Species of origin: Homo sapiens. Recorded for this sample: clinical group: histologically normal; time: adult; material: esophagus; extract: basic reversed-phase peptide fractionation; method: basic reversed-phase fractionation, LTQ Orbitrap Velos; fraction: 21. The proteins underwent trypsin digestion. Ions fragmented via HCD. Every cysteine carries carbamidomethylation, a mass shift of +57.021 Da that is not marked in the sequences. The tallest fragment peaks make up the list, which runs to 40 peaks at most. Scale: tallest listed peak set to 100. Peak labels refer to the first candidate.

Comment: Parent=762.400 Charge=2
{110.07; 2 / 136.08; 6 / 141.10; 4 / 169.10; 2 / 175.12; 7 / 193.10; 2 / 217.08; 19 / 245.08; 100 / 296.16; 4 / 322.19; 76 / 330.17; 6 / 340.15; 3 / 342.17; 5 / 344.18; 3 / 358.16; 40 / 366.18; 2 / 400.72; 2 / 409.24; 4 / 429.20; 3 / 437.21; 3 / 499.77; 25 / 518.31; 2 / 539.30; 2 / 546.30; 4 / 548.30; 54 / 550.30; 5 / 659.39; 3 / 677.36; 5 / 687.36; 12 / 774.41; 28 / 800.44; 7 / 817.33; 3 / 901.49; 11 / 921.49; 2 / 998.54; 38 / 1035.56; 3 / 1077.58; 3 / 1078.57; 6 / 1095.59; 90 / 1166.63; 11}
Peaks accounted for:
245.08,b2+
1095.59,y9+
322.19,y2+
548.30,y9++
358.16,b3+
998.54,y8+
499.77,y8++
217.08,a2+
687.36,y5+
901.49,y7+
1166.63,y10+
800.44,y6+
175.12,y1+
1078.57,y9-NH3+
330.17,a3+
550.30,y4+
677.36,internal PTLHLD
296.16,internal PPT
546.30,internal PPTLH
409.24,internal PPTL
141.10,internal AP-CO
1077.58,y9-H2O+
437.21,y3+
429.20,b4+
659.39,internal PPTLHL
340.15,b3-H2O+
169.10,internal AP
400.72,y6++
539.30,y9-H2O++
366.18,internal HLD
110.07,imm(H)
Likeliest peptide: DELAPPTLHLDFR (confidence 99%)
Mods: none; Molecular formula: C69H106N18O21; Monoisotopic mass: 1522.7780 Da; Share of listed intensity explained: 91%; Backbone bonds with an ion: 11 of 12; Stretches of unproven order: D1-E2